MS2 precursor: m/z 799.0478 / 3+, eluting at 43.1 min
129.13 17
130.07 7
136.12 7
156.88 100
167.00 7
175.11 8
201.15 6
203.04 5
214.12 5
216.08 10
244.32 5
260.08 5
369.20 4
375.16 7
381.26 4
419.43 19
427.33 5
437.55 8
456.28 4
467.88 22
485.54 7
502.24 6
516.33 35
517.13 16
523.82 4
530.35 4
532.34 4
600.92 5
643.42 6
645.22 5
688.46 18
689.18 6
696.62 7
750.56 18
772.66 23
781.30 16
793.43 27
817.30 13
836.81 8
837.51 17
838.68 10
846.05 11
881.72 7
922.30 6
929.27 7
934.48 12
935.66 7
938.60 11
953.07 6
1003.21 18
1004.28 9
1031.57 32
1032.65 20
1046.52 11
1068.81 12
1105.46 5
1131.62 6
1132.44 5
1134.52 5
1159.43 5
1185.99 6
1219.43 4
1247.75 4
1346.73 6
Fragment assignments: {"y2 +PK": 244.32, "y5 +GWR": 643.42, "y7 +PP": 837.51, "y7(2+)": 419.43, "y8 +P": 934.48, "y8(2+)": 467.88, "y9 +P": 1031.57, "y9(2+)": 516.33, "y12(2+) +ESK": 688.46, "y13(2+) +W": 781.30, "y14(2+) +E": 846.05, "y15(2+) +A": 881.72, "y16(2+) +N": 938.60, "y17(2+) +E": 1003.21, "y18(2+) +M": 1068.81, "b2 +QM": 260.08, "y1-18": 129.13, "y13-18(2+)": 772.66, "b4-18": 502.24, "b7-17": 817.30, "b10-17": 1219.43, "b19(3+) or y19-18(3+)": 750.56, "parent-18(3+)": 793.43, "y7 M+1": 838.68, "y8 M+1": 935.66, "y9 M+1": 1032.65}
Leading candidate: QMMENAEWESKPPPPGWRPK 0.99
Modified residues: none; Intensity explained: 54%; Bond coverage: 12 of 19; Source protein: Phosphoinositide 3-kinase regulatory subunit 4 (Pik3r4, Q8VD65); Species: Mus musculus; Measured neutral mass: 2394.122 Da

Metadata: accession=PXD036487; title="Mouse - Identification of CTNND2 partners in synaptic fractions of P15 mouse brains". This one is from Mus musculus. The peptides result from digestion with trypsin. Fragment spectra were generated by HCD and measured on Orbitrap Fusion. Fragments were measured at unit resolution, so match them within 0.5 m/z.